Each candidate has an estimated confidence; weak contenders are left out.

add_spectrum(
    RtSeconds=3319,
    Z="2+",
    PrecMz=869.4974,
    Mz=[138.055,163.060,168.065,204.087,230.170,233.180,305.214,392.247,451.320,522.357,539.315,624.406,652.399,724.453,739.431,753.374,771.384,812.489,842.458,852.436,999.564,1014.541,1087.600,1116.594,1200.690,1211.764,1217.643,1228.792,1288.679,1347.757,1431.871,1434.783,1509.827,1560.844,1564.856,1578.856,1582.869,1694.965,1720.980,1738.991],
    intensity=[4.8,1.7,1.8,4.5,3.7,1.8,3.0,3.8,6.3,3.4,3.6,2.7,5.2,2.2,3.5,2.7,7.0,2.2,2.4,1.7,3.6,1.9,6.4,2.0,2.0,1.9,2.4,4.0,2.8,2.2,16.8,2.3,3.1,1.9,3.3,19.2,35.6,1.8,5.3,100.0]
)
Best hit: [+304.2071]-SFLSSTSTTAK[+304.2071]
Estimated probability: 90%
Other possibilities: -
Formula: C64[13C]14H130N14[15N]4O25; Theoretical neutral mass: 1736.9806 Da; Share of listed intensity explained: 14%; Cleavages seen: 7 of 10; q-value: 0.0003; From protein: Protein phosphatase 1 regulatory subunit 12A (Ppp1r12a, Q10728); Position in protein: 585-595; Taxon: Rattus norvegicus; Measured neutral mass: 1736.980 Da
Assigned peaks:
305.214 → whole tag
392.247 → b1
451.320 → y1
522.357 → y2
539.315 → b2
624.406 → a3
652.399 → b3
724.453 → y4
739.431 → b4
999.564 → y7
1014.541 → b7

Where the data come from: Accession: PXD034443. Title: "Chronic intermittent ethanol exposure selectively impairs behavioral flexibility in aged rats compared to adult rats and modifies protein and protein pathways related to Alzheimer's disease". The sample was obtained from Rattus norvegicus. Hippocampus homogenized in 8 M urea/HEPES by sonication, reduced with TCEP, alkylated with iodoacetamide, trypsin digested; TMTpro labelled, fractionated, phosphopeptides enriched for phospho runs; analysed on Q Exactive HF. Conditions of this sample: material: hippocampus; time: young adult (8 weeks old at start); tmt mix: ethanol gavage and water gavage rats; fraction: 15. The sample was digested using trypsin. Mass spectrometer used: Q Exactive HF.